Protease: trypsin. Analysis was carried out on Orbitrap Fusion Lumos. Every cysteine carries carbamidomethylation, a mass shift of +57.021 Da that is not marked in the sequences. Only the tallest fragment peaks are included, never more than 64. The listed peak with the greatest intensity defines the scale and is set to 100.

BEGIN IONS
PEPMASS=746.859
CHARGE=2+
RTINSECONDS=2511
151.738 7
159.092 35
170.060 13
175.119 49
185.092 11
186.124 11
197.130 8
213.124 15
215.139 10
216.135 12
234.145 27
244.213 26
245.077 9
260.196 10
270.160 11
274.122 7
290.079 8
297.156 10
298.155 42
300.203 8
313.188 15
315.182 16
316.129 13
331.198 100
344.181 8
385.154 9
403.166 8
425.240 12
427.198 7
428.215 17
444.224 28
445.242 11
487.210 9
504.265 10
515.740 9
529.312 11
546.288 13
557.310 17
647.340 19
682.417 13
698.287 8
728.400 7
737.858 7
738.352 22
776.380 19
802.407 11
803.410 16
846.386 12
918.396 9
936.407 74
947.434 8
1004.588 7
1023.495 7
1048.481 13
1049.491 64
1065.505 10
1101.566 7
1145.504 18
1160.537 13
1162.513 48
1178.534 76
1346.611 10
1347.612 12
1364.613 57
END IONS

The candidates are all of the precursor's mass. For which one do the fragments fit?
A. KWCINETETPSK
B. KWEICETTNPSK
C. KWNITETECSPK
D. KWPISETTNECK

Candidate B: KWEICETTNPSK. For the b and y ions, the match counts are 7 for A, 18 for B, 6 for C and 4 for D.

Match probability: 99%
Peak annotations:
159.092,imm. W
185.092,PS internal
216.135,y2-H2O
234.145,y2
274.122,IC internal
290.079,CE internal
298.155,b2-NH3
313.188,y3-H2O
315.182,b2
316.129,WE internal
331.198,y3
385.154,EIC-H2O internal
403.166,EIC internal
427.198,b3-NH3
428.215,y4-NH3
444.224,b3
445.242,y4
515.740,b8-H2O++
529.312,a4
546.288,y5
557.310,b4
647.340,y6
737.858,precursor-H2O++
738.352,precursor-NH3++
776.380,y7
846.386,b6
918.396,y8-H2O
936.407,y8
947.434,b7
1048.481,b8
1049.491,y9
1145.504,b9-NH3
1160.537,y10-H2O
1162.513,b9
1178.534,y10
1346.611,b11
1347.612,y11-NH3
1364.613,y11